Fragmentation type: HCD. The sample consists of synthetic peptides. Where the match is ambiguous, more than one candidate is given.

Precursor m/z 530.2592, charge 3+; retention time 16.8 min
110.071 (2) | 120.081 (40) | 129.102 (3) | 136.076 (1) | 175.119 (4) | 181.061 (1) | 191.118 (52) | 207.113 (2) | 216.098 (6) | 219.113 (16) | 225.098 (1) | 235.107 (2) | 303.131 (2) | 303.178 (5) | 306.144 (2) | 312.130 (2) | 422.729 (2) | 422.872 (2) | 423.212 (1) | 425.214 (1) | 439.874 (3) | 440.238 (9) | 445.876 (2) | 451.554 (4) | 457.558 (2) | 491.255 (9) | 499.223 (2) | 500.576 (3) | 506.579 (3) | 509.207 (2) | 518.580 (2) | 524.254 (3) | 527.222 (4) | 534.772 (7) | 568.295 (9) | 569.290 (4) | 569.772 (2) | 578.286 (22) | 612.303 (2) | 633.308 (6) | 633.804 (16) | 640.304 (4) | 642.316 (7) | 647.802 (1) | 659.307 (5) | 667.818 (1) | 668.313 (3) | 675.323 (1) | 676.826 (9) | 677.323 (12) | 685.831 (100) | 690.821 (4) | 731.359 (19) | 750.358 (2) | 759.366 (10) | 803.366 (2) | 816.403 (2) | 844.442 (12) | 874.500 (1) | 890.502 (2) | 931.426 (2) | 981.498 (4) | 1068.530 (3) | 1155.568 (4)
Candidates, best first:
1. AFSQSSHLYQHQR 0.99
Explained intensity: 87%; Measured neutral mass: 1587.756 Da
Assigned peaks:
110.071 → immonium H
120.081 → immonium F
136.076 → immonium Y
175.119 → y1
191.118 → a2
207.113 → FS-CO internal
216.098 → SQ internal
219.113 → b2
225.098 → SH internal
235.107 → FS internal
303.131 → SQS internal
303.178 → y2
306.144 → b3
312.130 → SSH internal
422.729 → y6(2+)
423.212 → y3-NH3
425.214 → SSHL internal
440.238 → y3
457.558 → y11(3+)
491.255 → y7(2+)
506.579 → y12(3+)
524.254 → p-H2O(3+)
534.772 → y8(2+)
568.295 → y4
569.772 → y9-NH3(2+)
578.286 → y9(2+)
633.308 → y10-H2O(2+)
633.804 → y10-NH3(2+)
642.316 → y10(2+)
676.826 → y11-H2O(2+)
677.323 → y11-NH3(2+)
685.831 → y11(2+)
731.359 → y5
750.358 → y12-H2O(2+)
759.366 → y12(2+)
844.442 → y6
981.498 → y7
1068.530 → y8
1155.568 → y9